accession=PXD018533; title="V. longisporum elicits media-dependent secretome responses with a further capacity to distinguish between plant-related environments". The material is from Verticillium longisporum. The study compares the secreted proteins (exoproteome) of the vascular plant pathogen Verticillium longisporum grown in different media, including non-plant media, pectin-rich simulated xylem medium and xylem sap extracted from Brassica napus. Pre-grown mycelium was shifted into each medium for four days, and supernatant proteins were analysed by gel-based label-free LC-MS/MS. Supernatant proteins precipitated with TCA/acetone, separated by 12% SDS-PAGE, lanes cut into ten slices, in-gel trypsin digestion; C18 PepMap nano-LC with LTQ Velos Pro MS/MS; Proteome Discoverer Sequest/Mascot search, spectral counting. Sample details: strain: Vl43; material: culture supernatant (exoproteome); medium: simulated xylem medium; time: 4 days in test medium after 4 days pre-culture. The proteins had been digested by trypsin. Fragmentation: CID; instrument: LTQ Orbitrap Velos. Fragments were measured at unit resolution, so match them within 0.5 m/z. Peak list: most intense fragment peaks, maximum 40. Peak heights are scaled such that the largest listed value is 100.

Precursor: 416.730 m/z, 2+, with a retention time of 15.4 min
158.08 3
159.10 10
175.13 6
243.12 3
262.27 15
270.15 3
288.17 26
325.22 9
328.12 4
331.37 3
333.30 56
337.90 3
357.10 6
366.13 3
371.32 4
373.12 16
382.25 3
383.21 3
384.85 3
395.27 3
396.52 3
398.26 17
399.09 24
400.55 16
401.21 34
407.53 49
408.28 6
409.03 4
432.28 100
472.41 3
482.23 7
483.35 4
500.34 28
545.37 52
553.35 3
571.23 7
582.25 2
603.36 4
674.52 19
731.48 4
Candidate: TGEIVASR (confidence 0.99)
Mods: none
Formula: C34H61N11O13
Monoisotopic mass: 831.4450 Da
Backbone bonds with an ion: 7 of 7
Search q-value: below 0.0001
Observed mass: 831.445 Da
Order not shown by the fragments: none
What each peak is: 158.08 [y1-NH3], 159.10 [b2], 175.13 [y1], 262.27 [y2], 270.15 [b3-H2O], 288.17 [b3], 333.30 [y3], 337.90 [y6 2+], 383.21 [b4-H2O], 401.21 [b4], 407.53 [precursor-H2O 2+], 432.28 [y4], 482.23 [b5-H2O], 500.34 [b5], 545.37 [y5], 553.35 [b6-H2O], 571.23 [b6], 674.52 [y6], 731.48 [y7]